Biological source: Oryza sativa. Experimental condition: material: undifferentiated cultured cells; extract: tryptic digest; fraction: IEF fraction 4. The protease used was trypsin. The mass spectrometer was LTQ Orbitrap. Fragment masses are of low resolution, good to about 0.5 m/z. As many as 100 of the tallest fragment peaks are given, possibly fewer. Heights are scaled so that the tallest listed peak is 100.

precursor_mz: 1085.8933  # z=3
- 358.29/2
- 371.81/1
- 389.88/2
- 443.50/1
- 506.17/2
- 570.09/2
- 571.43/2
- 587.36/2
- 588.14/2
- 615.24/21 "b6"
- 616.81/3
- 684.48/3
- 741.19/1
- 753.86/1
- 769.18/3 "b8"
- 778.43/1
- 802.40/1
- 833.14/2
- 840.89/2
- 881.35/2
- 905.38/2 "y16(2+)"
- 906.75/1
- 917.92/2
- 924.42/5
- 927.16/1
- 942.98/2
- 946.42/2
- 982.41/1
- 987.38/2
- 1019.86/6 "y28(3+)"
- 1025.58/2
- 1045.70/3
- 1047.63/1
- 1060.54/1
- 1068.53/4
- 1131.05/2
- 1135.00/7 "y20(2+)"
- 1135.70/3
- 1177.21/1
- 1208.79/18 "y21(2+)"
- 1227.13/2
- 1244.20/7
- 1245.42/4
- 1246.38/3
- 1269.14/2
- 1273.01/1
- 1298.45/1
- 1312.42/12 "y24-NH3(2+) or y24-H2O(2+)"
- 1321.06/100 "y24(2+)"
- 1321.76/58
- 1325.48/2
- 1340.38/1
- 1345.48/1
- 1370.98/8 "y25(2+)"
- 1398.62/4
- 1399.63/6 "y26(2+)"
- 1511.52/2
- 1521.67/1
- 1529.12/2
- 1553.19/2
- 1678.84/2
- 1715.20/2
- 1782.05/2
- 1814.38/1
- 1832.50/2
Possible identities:
1) VVLFGVPGAFTPTC(cam)SNQHVPGFINQAEQLK | very likely
PTMs: carbamidomethylation on C14
Formula: C148H227N39O42S
Calculated monoisotopic mass: 3254.6547 Da
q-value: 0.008
Observed mass: 3254.658 Da
Order not shown by the fragments: L3-F4, P7-G8, T11-C14, S15-K30